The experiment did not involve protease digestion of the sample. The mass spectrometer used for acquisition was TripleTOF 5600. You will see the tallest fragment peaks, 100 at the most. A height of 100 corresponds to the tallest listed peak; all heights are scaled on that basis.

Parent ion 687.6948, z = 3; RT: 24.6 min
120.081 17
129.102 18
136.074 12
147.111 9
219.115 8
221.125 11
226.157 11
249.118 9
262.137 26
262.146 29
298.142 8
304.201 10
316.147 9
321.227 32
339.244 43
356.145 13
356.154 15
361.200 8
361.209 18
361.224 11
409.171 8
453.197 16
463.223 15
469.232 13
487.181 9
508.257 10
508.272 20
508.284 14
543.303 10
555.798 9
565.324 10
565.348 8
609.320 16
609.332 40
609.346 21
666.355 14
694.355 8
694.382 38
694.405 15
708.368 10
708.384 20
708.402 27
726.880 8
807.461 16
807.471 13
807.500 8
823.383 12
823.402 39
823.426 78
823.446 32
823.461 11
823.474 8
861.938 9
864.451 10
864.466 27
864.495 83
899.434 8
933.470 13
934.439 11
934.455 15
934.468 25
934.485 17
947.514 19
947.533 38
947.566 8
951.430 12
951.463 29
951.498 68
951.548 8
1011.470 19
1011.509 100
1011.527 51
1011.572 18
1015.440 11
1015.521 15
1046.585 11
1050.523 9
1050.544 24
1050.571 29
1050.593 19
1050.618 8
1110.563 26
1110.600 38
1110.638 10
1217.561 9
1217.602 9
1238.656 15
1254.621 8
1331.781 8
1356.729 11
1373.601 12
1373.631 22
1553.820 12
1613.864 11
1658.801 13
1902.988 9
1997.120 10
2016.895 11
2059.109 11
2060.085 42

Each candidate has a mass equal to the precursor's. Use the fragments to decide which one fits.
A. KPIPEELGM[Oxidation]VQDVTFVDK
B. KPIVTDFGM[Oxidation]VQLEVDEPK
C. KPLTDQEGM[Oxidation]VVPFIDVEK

KPIPEELGM[Oxidation]VQDVTFVDK, choice A. b and y ions with a match: 23 for A, 4 for B and 4 for C.

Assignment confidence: 99%
Fragment ions:
b9: 1011.509
b8: 864.495
y7: 823.426
b3: 339.244
b10: 1110.600
b6: 694.382
b3-H2O: 321.227
y8: 951.463
y2: 262.137
y9: 1050.544
y4: 508.272
y6: 708.384
b9-CH4SO: 947.514
y3: 361.209
y1-H2O: 129.102
immonium F: 120.081
b7: 807.461
y5: 609.320
b11: 1238.656
y8-NH3: 934.455
internal DVTF: 463.223
p-CH4SO³⁺: 666.355
y8-H2O: 933.470
internal PEE: 356.145
internal IPEE: 469.232
b14: 1553.820
b10-CH4SO: 1046.585
b2: 226.157
b5: 565.324
y1: 147.111
b10²⁺: 555.798
y15²⁺: 861.938
internal DVT: 316.147
internal DVT-H2O: 298.142
b13²⁺: 726.880
y11: 1254.621